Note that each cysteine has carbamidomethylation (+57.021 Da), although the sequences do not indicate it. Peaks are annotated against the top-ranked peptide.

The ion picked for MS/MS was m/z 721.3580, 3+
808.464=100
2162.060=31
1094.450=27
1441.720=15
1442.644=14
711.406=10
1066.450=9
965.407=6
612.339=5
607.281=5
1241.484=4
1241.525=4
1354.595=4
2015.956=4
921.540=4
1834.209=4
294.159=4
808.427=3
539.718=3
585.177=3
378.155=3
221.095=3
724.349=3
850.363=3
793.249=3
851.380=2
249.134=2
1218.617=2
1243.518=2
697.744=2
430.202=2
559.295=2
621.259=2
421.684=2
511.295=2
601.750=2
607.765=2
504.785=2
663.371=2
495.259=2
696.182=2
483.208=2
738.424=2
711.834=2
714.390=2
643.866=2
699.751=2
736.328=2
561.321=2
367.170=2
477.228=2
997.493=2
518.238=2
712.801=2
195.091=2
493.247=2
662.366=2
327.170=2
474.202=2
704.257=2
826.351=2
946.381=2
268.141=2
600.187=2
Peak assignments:
ion	m/z
y5+	511.295
y6+	612.339
y7+	711.406
y8+	808.464
y9+	921.540
b2+	268.141
b5+	493.247
b7+	736.328
b9+	965.407
b9++	483.208
b10+	1094.450
b11+	1241.525
b11++	621.259
b12+	1354.595
b19+	2015.956
b9-H2O++	474.202
a10+	1066.450
p+	2162.060
int(TAHG)	367.170
Best match: (pyro)-ERPGANENDEFIPVTAHGVK (doubtful, 30%); alternatively (pyro)-ERPGANENDEFLPVTAHGVK (doubtful, 30%)
Measured neutral mass: 2161.052 Da

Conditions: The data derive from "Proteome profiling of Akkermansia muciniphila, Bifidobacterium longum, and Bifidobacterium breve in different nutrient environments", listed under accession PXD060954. Source organism: Akkermansia muciniphila ATCC BAA-835. The sample: strain: ATCC BAA-835; treatment: monoculture; medium: BHI base medium; material: cell pellet; time: 24 h. Proteins were proteolysed with trypsin. MS used: timsTOF Pro.